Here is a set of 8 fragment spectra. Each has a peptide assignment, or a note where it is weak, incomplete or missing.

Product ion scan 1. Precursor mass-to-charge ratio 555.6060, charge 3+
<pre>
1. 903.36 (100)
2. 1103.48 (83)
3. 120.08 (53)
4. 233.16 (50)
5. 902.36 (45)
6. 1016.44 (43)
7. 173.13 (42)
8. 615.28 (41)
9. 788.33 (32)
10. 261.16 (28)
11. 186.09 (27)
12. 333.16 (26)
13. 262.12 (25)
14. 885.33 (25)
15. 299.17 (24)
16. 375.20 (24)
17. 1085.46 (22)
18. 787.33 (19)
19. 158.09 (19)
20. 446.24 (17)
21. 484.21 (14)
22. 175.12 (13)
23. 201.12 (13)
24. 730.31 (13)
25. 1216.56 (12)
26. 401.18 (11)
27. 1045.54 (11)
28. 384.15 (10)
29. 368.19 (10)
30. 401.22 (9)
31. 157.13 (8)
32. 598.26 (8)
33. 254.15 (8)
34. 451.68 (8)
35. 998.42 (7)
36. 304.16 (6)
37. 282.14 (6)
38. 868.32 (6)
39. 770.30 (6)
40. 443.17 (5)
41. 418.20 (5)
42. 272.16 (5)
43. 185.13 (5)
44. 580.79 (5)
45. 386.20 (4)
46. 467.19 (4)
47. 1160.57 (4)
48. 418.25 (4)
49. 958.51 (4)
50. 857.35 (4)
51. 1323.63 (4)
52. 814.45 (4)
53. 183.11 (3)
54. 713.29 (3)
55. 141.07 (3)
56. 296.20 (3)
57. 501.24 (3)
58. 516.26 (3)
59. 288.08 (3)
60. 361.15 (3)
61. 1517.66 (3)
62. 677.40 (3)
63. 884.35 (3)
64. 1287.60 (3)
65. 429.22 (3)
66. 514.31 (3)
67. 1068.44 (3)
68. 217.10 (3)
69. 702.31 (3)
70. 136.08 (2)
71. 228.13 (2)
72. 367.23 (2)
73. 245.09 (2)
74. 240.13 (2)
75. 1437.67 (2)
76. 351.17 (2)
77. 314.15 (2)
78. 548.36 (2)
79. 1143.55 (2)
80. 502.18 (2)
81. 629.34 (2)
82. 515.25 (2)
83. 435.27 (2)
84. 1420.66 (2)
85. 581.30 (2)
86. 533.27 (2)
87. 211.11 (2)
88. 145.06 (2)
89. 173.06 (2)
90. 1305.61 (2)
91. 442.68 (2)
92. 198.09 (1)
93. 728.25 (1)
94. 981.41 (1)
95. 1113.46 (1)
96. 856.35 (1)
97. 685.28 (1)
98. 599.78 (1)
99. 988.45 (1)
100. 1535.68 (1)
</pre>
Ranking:
1. LNNYN(+0.98)SGSHEIFLR, 90%
Fragment ions: 120.08: imm F; 136.08: imm Y; 158.09: y1-NH3; 175.12: y1; 211.11: b2-NH3; 228.13: b2; 418.25: y3-NH3; 435.27: y3; 548.36: y4; 580.79: y10²⁺; 677.40: y5; 814.45: y6; 958.51: y8; 1045.54: y9; 1143.55: y10-NH3; 1160.57: y10; 1305.61: y11-H2O; 1323.63: y11; 1420.66: y12-NH3; 1437.67: y12

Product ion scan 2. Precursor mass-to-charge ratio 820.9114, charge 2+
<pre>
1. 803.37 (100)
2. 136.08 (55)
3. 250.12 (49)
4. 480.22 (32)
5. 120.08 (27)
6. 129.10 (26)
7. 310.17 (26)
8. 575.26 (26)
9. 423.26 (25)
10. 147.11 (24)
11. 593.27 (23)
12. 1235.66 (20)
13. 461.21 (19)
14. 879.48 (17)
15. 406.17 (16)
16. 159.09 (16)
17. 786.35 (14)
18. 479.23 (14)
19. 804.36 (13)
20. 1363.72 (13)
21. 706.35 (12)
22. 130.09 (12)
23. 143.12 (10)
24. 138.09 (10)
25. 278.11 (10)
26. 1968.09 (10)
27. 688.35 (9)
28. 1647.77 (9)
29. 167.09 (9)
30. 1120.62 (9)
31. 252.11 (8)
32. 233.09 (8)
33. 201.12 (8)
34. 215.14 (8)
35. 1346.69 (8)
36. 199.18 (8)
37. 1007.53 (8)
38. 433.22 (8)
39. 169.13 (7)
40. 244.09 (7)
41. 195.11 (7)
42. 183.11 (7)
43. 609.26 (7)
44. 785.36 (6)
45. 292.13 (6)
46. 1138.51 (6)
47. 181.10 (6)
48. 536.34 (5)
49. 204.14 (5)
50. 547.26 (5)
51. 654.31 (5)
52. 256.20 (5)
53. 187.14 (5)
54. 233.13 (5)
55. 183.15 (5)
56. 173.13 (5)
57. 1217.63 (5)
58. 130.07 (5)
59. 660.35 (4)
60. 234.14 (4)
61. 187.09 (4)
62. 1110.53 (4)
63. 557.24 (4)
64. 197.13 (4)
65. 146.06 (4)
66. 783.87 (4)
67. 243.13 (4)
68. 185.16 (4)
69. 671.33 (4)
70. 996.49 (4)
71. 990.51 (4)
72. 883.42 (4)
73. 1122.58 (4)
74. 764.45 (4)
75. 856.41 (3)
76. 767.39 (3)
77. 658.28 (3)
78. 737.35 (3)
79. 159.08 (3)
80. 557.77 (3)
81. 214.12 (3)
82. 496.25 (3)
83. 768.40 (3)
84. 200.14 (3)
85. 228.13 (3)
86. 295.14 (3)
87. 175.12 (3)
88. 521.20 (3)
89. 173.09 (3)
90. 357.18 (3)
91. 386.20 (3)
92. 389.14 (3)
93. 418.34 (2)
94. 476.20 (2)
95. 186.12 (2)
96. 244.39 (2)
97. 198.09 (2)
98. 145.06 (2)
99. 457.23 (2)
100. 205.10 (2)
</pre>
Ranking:
1. NYQS(+27.99)LQDDLILYK, 90%
Source protein: S1/P1 Nuclease (SAMN05444388_110104, A0A1M5SRC4)
Protein's organism: Flavobacterium johnsoniae
Fragment ions: 129.10: y1-H2O; 130.09: y1-NH3; 136.08: imm Y; 147.11: y1; 250.12: a2; 278.11: b2; 310.17: y2; 357.18: int. QS(+27.99)L; 406.17: b3; 423.26: y3; 457.23: int. DDLI; 521.20: b4; 536.34: y4; 764.45: y6; 879.48: y7; 990.51: y8-NH3; 1007.53: y8; 1120.62: y9; 1217.63: y10-H2O; 1235.66: y10; 1346.69: y11-NH3; 1363.72: y11

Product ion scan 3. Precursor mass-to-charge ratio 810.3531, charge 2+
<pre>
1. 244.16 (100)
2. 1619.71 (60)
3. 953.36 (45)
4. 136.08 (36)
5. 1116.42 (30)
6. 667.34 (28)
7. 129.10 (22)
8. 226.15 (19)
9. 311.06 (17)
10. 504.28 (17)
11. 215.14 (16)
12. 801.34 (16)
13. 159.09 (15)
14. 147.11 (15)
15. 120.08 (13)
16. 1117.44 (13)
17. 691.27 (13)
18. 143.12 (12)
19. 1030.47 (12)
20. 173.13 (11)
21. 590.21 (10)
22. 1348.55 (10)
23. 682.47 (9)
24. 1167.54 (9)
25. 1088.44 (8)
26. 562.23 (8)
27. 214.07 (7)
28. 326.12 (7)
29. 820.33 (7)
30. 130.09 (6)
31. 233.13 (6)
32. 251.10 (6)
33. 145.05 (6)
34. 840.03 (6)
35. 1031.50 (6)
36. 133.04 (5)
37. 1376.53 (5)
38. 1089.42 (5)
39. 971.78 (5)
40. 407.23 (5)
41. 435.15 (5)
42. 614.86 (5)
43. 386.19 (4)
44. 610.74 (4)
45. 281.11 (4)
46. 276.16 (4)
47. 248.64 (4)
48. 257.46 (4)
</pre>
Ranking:
1. SYS(+27.99)SHTFDYPYPK, 35%
2. SYSS(+27.99)HTFDYPYPK, 35%
3. (+27.99)-SYSSHTFDYPYPK, 15%
Fragment ions for the leading candidate: 120.08: imm F; 129.10: y1-H2O; 130.09: y1-NH3; 136.08: imm Y; 147.11: y1; 226.15: y2-H2O; 244.16: y2; 251.10: b2; 407.23: y3; 435.15: b4-H2O; 504.28: y4; 590.21: b5; 667.34: y5; 691.27: b6; 801.34: prec-H2O²⁺; 820.33: b7-H2O; 953.36: b8; 1030.47: y8; 1116.42: b9; 1167.54: y9; 1376.53: b11

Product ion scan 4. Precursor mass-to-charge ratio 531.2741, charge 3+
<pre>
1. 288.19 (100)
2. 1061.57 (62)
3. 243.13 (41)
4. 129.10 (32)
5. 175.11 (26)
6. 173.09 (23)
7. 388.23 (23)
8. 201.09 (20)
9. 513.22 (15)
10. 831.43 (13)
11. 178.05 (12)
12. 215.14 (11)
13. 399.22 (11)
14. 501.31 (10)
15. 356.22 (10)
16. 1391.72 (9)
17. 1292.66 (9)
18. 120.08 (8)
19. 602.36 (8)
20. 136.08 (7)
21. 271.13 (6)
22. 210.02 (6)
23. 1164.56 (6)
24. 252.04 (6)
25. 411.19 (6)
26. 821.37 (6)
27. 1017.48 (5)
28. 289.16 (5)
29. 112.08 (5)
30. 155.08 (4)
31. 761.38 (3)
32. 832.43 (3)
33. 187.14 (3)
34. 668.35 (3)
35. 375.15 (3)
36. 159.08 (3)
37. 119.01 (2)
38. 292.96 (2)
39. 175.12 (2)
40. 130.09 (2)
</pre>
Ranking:
1. EAVNYALQNKAD(+57.02)AK, 30%
2. EAVNYALQNK(+57.02)ADAK, 10%
Fragment ions for the leading candidate: 129.10: y1-H2O; 130.09: y1-NH3; 136.08: imm Y; 173.09: a2; 201.09: b2; 761.38: b7; 831.43: y7; 1292.66: y11; 1391.72: y12

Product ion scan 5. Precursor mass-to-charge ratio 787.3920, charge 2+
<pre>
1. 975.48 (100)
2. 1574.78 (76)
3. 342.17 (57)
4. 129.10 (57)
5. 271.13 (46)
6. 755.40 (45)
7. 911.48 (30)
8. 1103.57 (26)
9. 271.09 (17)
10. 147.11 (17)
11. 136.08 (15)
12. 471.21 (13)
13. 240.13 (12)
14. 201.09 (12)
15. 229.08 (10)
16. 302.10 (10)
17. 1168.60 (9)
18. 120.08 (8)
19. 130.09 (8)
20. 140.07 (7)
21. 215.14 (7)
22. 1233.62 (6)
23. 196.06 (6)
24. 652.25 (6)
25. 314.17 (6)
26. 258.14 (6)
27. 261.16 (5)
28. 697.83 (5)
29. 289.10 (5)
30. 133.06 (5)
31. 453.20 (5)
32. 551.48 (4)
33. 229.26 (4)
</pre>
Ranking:
1. (+27.99)-LEAEKPIIDEM(+15.99)NK, 85%
Fragment ions: 129.10: y1-H2O; 130.09: y1-NH3; 147.11: y1; 201.09: int. EA; 240.13: int. EK-H2O; 258.14: int. EK; 261.16: y2; 271.13: b2; 314.17: a3; 342.17: b3; 471.21: b4; 755.40: prec-CH4SO²⁺; 911.48: y8-CH4SO; 975.48: y8; 1103.57: y9

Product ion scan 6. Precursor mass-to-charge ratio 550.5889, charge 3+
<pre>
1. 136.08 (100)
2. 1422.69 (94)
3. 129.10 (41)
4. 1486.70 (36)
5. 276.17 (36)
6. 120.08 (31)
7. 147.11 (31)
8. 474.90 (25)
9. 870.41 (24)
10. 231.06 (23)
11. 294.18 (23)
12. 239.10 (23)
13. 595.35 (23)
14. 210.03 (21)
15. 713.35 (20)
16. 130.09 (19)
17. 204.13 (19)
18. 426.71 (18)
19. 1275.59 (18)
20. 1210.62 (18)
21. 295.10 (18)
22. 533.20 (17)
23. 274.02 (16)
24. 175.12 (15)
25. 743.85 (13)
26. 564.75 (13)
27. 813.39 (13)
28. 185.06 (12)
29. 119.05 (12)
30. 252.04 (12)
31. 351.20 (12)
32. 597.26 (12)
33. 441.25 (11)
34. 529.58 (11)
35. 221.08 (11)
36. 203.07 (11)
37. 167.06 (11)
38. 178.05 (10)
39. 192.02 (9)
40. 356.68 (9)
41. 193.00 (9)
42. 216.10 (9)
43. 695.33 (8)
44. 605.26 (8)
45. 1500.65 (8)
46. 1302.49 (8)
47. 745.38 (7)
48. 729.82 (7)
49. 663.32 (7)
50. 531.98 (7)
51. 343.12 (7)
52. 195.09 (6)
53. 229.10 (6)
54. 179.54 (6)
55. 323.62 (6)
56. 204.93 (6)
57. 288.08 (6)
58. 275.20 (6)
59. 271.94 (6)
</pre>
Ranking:
1. YPDH(+57.02)MKQHDFFK, 10%
2. YPDHMKQH(+57.02)DFFK, 10%
3. YPD(+57.02)HMKQHDFFK, 5%
4. YPDHMKQHD(+57.02)FFK, 5%
Fragment ions for the leading candidate: 120.08: imm F; 129.10: y1-H2O; 130.09: y1-NH3; 136.08: imm Y; 147.11: y1; 294.18: y2; 441.25: y3; 605.26: b9²⁺; 695.33: y10²⁺; 743.85: y11²⁺; 1486.70: y11

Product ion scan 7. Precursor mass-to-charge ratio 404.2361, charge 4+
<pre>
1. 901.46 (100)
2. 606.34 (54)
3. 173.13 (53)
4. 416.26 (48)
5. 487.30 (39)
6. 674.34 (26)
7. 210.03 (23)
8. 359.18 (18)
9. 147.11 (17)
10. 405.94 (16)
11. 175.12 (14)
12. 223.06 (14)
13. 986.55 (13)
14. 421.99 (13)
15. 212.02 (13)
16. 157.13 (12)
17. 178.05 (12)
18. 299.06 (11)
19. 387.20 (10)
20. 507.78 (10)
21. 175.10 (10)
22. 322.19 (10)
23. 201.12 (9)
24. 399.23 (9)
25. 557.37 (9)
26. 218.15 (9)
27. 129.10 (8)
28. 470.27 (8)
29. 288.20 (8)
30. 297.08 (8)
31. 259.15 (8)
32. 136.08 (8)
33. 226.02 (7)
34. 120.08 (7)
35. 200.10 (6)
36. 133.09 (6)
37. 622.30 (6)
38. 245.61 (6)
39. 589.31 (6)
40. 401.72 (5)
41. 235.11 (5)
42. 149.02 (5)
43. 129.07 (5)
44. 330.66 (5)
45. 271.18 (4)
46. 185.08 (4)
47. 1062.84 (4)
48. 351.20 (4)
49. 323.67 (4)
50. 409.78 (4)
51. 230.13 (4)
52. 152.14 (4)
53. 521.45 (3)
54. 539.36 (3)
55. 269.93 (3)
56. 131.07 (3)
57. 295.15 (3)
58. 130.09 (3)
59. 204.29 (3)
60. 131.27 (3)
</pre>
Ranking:
1. ALHGTH(+57.02)VAGIIAQIR, 40%
2. (+57.02)-ALHGTHVAGIIAQIR, 25%
3. ALH(+57.02)GTHVAGIIAQIR, 5%
Fragment ions for the leading candidate: 129.07: int. AG; 157.13: a2; 175.12: y1; 200.10: int. AQ; 271.18: y2-NH3; 288.20: y2; 322.19: b3; 387.20: b7²⁺; 399.23: y3-NH3; 416.26: y3; 470.27: y4-NH3; 487.30: y4; 507.78: b10²⁺; 674.34: b6; 901.46: b9

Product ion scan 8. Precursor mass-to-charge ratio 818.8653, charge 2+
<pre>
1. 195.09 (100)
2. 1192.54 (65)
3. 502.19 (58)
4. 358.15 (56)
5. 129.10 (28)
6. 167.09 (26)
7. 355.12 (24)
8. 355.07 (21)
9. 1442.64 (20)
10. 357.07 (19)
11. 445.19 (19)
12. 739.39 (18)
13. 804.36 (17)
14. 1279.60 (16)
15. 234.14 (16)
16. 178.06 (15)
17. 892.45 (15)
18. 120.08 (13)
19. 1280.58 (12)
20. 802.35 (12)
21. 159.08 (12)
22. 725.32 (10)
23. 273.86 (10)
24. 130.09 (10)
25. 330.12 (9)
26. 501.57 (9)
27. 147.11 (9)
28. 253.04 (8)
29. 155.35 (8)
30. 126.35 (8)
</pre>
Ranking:
1. GHYSPAE(+57.02)INDDFSK, 25%
2. GHYSPAEIND(+57.02)DFSK, 5%
3. GHYSPAEINDD(+57.02)FSK, 5%
Fragment ions for the leading candidate: 120.08: imm F; 129.10: y1-H2O; 130.09: y1-NH3; 147.11: y1; 167.09: a2; 195.09: b2; 234.14: y2; 358.15: b3; 445.19: b4; 725.32: y6; 1192.54: y10; 1279.60: y11; 1442.64: y12

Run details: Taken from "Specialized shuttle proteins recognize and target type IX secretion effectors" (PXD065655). Organism of origin: Flavobacterium johnsoniae. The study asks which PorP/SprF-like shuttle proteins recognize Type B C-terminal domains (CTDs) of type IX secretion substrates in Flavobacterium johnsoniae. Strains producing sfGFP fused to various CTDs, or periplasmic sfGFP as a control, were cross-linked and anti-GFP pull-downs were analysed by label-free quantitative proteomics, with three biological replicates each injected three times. Proteolysis was carried out with trypsin. The instrument in this experiment was Q Exactive Plus. Processing: isotope clusters collapsed and converted to charge 1; other peaks left as measured.